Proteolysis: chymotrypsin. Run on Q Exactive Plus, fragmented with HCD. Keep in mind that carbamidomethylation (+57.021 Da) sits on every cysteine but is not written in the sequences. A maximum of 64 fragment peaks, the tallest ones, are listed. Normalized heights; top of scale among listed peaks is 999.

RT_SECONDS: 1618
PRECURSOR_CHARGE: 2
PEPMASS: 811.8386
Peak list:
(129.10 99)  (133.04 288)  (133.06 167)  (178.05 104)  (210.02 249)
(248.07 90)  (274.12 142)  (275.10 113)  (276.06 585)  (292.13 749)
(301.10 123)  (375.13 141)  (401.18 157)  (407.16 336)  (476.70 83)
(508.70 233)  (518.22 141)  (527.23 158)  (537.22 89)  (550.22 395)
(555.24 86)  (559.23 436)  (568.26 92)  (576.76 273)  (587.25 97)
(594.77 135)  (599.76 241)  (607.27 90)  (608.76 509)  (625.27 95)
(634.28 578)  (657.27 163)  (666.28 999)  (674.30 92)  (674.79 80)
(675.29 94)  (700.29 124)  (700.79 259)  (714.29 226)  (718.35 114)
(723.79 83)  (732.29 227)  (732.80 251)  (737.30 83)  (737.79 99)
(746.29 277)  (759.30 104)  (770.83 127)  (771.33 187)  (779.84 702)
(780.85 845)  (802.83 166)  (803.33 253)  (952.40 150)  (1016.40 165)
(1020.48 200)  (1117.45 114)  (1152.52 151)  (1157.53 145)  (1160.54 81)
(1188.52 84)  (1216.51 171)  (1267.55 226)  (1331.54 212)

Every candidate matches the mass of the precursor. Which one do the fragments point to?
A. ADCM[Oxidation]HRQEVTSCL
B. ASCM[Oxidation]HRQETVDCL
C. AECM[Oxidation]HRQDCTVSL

Option B: ASCM[Oxidation]HRQETVDCL. Number of matched b and y ions: 4 for A, 15 for B and 1 for C.

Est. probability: 99%
Fragment annotation:
- 666.28: b11++
- 292.13: y2+
- 779.84: parent-CH4SO++
- 276.06: DC internal
- 608.76: b10++
- 559.23: b9++
- 550.22: b9-H2O++
- 407.16: y3+
- 133.04: imm(C(cam))
- 746.29: b12++
- 803.33: parent-H2O++ M+1
- 599.76: b10-H2O++
- 508.70: b8++
- 1267.55: b11-CH4SO+
- 1331.54: b11+
- 1020.48: y8+
- 1216.51: b10+
- 802.83: parent-H2O++
- 1016.40: b8+
- 657.27: b11-H2O++
- 1152.52: b10-CH4SO+
- 952.40: b8-CH4SO+
- 1157.53: y9+
- 274.12: y2-H2O+
- 375.13: VDC internal
- 301.10: b3-H2O+
- 1117.45: b9+
- 759.30: b6+
- 607.27: y5+
- 248.07: SC internal
- 1188.52: a10+
- 723.79: y11-H2O++